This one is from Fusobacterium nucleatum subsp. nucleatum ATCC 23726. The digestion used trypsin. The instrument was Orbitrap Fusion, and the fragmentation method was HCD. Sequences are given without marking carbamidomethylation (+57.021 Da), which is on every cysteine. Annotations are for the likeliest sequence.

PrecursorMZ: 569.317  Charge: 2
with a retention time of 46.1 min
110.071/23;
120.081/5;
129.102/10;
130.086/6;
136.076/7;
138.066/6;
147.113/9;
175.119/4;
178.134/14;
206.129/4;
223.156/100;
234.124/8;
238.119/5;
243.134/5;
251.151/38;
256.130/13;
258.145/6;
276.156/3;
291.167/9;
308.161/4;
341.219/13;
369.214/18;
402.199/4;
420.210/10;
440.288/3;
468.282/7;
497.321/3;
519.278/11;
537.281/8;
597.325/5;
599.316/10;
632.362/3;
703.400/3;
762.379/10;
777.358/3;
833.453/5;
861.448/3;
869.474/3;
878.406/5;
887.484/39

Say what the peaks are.
147.113 y1, 291.167 y3, 420.210 y4, 519.278 y5, 632.362 y6, 703.400 y7, 887.484 y9, 251.151 b2, 129.102 y1-H2O, 130.086 y1-NH3, 402.199 y4-H2O, 869.474 y9-H2O, 223.156 a2, 238.119 internal-PSA-H2O, 256.130 internal-PSA, 369.214 internal-IPSA, 468.282 internal-PSAIV, 597.325 internal-PSAIVE, 110.071 immonium H

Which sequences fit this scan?
1. HIPSAIVESGK (very strong, 99%)

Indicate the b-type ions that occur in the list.
b2.

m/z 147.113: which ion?
The peak at m/z 147.113 comes from y1, that is, the last residue (K), charge 1+.

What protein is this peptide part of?
cysteine-S-conjugate beta-lyase (hly, D5RAN2), residues 217 to 227.

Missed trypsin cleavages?
None.